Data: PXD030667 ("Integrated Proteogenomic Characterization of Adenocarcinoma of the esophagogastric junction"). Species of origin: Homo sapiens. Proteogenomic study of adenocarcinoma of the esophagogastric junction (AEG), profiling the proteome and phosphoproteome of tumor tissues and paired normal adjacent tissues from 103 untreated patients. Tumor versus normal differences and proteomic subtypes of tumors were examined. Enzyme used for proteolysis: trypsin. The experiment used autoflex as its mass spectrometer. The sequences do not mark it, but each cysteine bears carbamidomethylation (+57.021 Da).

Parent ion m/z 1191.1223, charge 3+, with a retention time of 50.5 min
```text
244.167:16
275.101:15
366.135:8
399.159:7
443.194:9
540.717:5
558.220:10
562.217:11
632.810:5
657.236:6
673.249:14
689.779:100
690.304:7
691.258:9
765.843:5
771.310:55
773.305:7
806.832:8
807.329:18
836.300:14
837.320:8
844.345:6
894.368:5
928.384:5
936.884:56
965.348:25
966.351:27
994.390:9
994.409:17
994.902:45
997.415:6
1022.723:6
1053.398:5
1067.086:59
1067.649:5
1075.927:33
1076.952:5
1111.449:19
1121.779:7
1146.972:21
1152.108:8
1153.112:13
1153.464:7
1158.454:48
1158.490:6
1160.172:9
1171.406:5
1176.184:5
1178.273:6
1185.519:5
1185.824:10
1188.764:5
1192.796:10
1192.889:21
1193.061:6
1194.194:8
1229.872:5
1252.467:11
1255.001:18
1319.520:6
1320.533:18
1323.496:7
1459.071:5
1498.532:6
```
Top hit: (ac)-S(ph)YPADDYESEAAYDPYAYPSDYDM(ox)HTGDPK
P(correct): 99%
Mods: acetylation on the N-terminus, phosphorylation on S1 and oxidation on M24 | Formula: C154H204N33O62PS | Calculated monoisotopic mass: 3570.3283 Da | Error: +4.7 ppm | Bond coverage: 12 of 29 | Source protein: Eukaryotic translation initiation factor 3 subunit L (EIF3L, Q9Y262) | Location: 2-31 | Order not fixed by the main ion series: S1-Y2, P3-Y7, S9-E10, P15-Y16, P19-D28, P29-K30
Peak annotations:
- y12²⁺, 689.78
- y28³⁺, 1067.09
- y16²⁺, 936.88
- y13²⁺, 771.31
- parent-H3PO4³⁺, 1158.45
- y18²⁺, 1075.93
- b8-H3PO4+i, 966.35
- b8-H3PO4, 965.35
- y20²⁺, 1146.97
- y19²⁺, 1111.45
- y22²⁺, 1255.00
- y17²⁺, 994.41
- y2, 244.17
- b2-H3PO4, 275.10
- b7-H3PO4, 836.30
- b6-H3PO4, 673.25
- b11-H3PO4, 1252.47
- b5-H3PO4, 558.22
- b4-H3PO4, 443.19
- int. PADDYE, 691.26
- y14²⁺, 806.83
- b12-H3PO4, 1323.50
- y23²⁺, 1319.52
- y16-NH3²⁺, 928.38